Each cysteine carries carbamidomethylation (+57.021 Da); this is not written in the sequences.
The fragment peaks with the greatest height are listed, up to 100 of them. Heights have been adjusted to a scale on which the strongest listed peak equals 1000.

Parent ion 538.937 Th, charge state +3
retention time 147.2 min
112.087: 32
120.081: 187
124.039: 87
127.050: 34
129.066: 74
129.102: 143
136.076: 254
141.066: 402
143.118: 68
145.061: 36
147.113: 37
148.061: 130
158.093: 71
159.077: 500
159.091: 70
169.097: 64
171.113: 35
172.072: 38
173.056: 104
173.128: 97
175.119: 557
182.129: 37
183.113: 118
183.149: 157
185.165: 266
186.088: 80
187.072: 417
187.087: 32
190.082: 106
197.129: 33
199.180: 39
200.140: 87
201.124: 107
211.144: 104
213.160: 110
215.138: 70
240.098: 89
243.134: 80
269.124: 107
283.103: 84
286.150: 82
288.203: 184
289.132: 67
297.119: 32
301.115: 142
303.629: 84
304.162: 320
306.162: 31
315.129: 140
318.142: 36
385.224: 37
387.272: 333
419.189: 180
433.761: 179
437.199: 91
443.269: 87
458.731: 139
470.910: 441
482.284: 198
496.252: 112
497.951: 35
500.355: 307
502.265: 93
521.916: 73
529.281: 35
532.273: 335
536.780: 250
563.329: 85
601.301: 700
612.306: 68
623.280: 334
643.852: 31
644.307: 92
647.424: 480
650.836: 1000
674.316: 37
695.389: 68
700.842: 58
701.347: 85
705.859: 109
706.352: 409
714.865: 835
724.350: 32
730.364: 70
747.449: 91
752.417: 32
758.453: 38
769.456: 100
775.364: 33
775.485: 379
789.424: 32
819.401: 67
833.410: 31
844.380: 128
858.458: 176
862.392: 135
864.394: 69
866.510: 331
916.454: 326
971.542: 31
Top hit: GEQVERPPVWMMR
Confidence: 0.99
Elemental formula: C70H111N21O19S2; Share of listed intensity explained: 41%; Bond coverage: 10 of 12; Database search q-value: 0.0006; Neutral mass: 1613.789 Da
Peak annotations: y1 = 175.12, y2 = 306.16, y3 = 437.20, y4 = 623.28, y6 = 819.40, y7 = 916.45, y7 2+ = 458.73, y8 2+ = 536.78, y9 2+ = 601.30, y10 2+ = 650.84, y11 2+ = 714.87, b2 = 187.07, b3 = 315.13, y1-NH3 = 158.09, y2-NH3 = 289.13, y3-H2O = 419.19, y4-NH3 2+ = 303.63, y11-H2O 2+ = 705.86, y11-NH3 2+ = 706.35, b3-H2O = 297.12, a2 = 159.08, immonium R-NH3 = 112.09, immonium W = 159.09

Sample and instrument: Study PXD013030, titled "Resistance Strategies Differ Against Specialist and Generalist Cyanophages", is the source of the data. Sample details: organism: Synechococcus; treatment: cyanophage infection. Proteins were proteolysed with trypsin. Run on Q Exactive, fragmented with HCD.